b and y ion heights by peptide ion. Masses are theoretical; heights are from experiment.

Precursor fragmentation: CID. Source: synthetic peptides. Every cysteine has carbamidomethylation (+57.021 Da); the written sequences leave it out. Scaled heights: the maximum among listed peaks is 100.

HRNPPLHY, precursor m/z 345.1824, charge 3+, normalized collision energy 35
147.587	9 (b2++)
182.081	19 (y1)
204.609	46 (b3++)
253.135	5 (b4++)
265.142	4 (y4++)
294.167	27 (b2)
301.662	1 (b5++)
313.668	100 (y5++)
319.140	2 (y2)
358.204	8 (b6++)
370.690	12 (y6++)
408.210	35 (b3)
426.733	46 (b7++)
432.224	2 (y3)
529.277	20 (y4)
626.330	34 (y5)
715.400	4 (b6)

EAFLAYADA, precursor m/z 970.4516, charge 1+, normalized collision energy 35
348.155	1 (b3)
439.182	4 (y4)
461.239	3 (b4)
510.219	6 (y5)
532.277	22 (b5)
623.304	8 (y6)
695.340	53 (b6)
766.377	85 (b7)
770.372	13 (y7)
841.409	2 (y8)
881.404	100 (b8)

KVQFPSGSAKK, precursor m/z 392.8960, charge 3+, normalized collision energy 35
147.113	11 (y1)
217.142	11 (y4++)
228.171	16 (b2)
245.653	21 (y5++)
300.679	11 (b5++)
337.695	89 (y7++)
344.195	21 (b6++)
346.245	11 (y3)
356.229	37 (b3)
411.229	42 (y8++)
433.277	21 (y4)
475.259	21 (y9++)
490.298	79 (y5)
503.298	100 (b4)
515.788	26 (b10++)
524.793	68 (y10++)
577.330	58 (y6)
674.383	21 (y7)
687.382	5 (b6)
821.452	5 (y8)

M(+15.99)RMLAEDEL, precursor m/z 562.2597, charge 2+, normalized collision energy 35
261.145	3 (y2)
304.144	3 (b2)
374.678	2 (b6++)
376.171	11 (y3)
432.191	14 (b7++)
435.184	4 (b3)
488.742	2 (y8++)
496.712	100 (b8++)
505.214	15 (y4)
548.268	22 (b4)
576.251	9 (y5)
619.305	23 (b5)
689.335	4 (y6)
748.348	34 (b6)
820.376	2 (y7)
863.375	19 (b7)
992.418	18 (b8)

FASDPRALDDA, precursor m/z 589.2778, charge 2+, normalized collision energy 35
205.082	5 (y2)
219.113	21 (b2)
306.145	4 (b3)
320.109	4 (y3)
373.185	2 (b7++)
379.196	3 (y7++)
421.172	41 (b4)
429.727	2 (b8++)
436.709	1 (y8++)
480.225	11 (y9++)
487.241	9 (b9++)
504.230	5 (y5)
515.744	5 (y10++)
518.225	5 (b5)
544.754	50 (b10++)
660.331	3 (y6)
674.326	5 (b6)
745.363	3 (b7)
757.384	100 (y7)
858.447	13 (b8)
872.411	14 (y8)
959.443	60 (y9)
973.474	10 (b9)
1030.480	4 (y10)

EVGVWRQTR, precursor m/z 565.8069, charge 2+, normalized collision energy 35
175.119	8 (y1)
229.118	3 (b2)
276.167	4 (y2)
286.140	6 (b3)
373.706	7 (y5++)
385.208	2 (b4)
404.225	14 (y3)
423.241	3 (y6++)
451.751	14 (y7++)
478.751	1 (b8++)
501.286	100 (y8++)
560.326	4 (y4)
727.389	5 (b6)
746.406	5 (y5)
845.474	1 (y6)
855.447	2 (b7)
902.495	2 (y7)
956.495	13 (b8)

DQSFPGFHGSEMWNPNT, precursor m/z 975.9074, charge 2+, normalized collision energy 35
331.125	40 (b3)
445.204	19 (y4)
478.193	1 (b4)
631.283	4 (y5)
632.267	2 (b6)
737.314	13 (y13++)
753.809	1 (b13++)
762.324	7 (y6)
779.336	3 (b7)
810.830	11 (b14++)
854.365	15 (y15++)
859.357	13 (b15++)
891.367	3 (y7)
916.395	49 (b8)
918.394	5 (y16++)
1035.420	2 (y9)
1060.448	4 (b10)
1172.479	6 (y10)
1189.491	12 (b11)
1319.547	1 (y11)
1320.531	18 (b12)
1376.569	3 (y12)
1473.622	36 (y13)
1506.611	48 (b13)
1620.654	100 (b14)
1707.722	2 (y15)

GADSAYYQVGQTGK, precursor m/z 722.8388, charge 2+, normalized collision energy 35
204.134	2 (y2)
244.093	5 (b3)
305.182	25 (y3)
331.125	6 (b4)
402.162	17 (b5)
433.241	12 (y4)
490.262	96 (y5)
522.261	3 (y9++)
557.780	3 (y10++)
565.225	46 (b6)
589.330	54 (y6)
601.296	8 (y11++)
658.810	8 (y12++)
694.328	6 (y13++)
717.389	9 (y7)
728.289	3 (b7)
856.347	30 (b8)
880.452	96 (y8)
955.416	70 (b9)
1012.437	25 (b10)
1043.516	100 (y9)
1114.553	17 (y10)
1140.496	50 (b11)
1201.585	7 (y11)
1241.543	26 (b12)
1298.565	12 (b13)

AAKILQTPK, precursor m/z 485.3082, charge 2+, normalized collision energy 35
143.081	2 (b2)
147.113	6 (y1)
244.166	14 (y2)
271.176	13 (b3)
293.682	3 (y5++)
313.205	2 (b6++)
345.213	15 (y3)
363.729	3 (b7++)
384.261	53 (b4)
412.255	2 (b8++)
414.271	100 (y7++)
449.790	25 (y8++)
473.272	28 (y4)
497.345	8 (b5)
586.356	92 (y5)
625.403	6 (b6)
699.440	84 (y6)
726.451	13 (b7)
823.504	9 (b8)
827.535	10 (y7)

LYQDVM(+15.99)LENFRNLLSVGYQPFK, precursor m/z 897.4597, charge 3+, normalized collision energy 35
277.155	2 (b2)
391.234	18 (y3)
405.213	3 (b3)
419.727	1 (y7++)
519.293	3 (y4)
520.240	7 (b4)
576.327	2 (y10++)
619.309	8 (b5)
633.348	2 (y11++)
682.356	23 (y5)
711.399	15 (y12++)
713.345	5 (b11++)
739.377	76 (y6)
766.344	8 (b6)
770.367	7 (b12++)
784.933	14 (y13++)
826.909	67 (b13++)
838.446	24 (y7)
841.954	31 (y14++)
879.428	17 (b7)
883.451	49 (b14++)
906.476	18 (y15++)
925.478	76 (y8)
926.967	41 (b15++)
963.018	27 (y16++)
976.501	16 (b16++)
1005.012	17 (b17++)
1008.471	8 (b8)
1036.535	66 (y17++)
1038.562	47 (y9)
1086.543	25 (b18++)
1122.514	6 (b9)
1143.583	65 (y19++)
1150.573	32 (b19++)
1151.646	14 (y10)
1199.099	26 (b20++)
1207.612	100 (y20++)
1265.689	5 (y11)
1269.582	4 (b10)
1272.633	17 (b21++)
1289.144	7 (y21++)
1421.790	2 (y12)
1539.726	1 (b12)
1765.894	1 (b14)